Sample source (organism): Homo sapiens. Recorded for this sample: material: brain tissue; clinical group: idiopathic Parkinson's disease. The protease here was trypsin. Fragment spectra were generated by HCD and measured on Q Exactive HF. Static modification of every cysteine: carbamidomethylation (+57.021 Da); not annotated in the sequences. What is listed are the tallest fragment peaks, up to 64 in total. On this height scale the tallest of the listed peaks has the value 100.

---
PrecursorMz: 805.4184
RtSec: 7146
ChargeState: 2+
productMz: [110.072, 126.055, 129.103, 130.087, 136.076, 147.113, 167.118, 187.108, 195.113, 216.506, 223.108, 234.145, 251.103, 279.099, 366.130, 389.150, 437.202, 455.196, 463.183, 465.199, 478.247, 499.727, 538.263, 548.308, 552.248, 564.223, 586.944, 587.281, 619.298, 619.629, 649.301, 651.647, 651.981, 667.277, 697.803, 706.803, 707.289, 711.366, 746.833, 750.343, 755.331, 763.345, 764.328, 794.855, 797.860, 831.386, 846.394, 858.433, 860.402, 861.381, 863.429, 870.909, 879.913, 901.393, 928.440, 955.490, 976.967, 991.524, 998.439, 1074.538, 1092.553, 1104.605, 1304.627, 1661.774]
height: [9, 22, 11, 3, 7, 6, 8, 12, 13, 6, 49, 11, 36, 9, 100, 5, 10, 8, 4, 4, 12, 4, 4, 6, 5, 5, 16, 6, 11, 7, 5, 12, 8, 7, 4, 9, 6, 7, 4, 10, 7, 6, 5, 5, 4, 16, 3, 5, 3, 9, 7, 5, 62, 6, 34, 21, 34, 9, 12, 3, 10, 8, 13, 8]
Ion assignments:
ion	m/z
y4	538.26
y6	750.34
y7	863.43
y8	991.52
y9	1104.61
y7-NH3	846.39
b4-H2O	389.15
Sequences that fit:
* SMSTVIKLPDESFR (prob. 0.90)
Elemental formula: C70H116N18O23S
Theoretical neutral mass: 1608.8181 Da
Intensity explained: 6%
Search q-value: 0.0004
Source protein: Plasma membrane calcium-transporting ATPase 2 (ATP2B2, Q01814)
Protein positions: 608-621
Organism: Homo sapiens
Precursor neutral mass: 1608.822 Da
Order taken from the database: S1-V5, P9-D10, E11-R14
Another precursor seems to contribute: SYDVPPPPMEPDHPFYSNISK, 3+, precursor 806.38. Ions: y1 147.11, y2 234.15, b2 251.10, b3 366.13, b4 465.20, y5 548.31, y6 711.37, y7 858.43, y8 955.49, y9 1092.55, y11 1304.63, y14 1661.77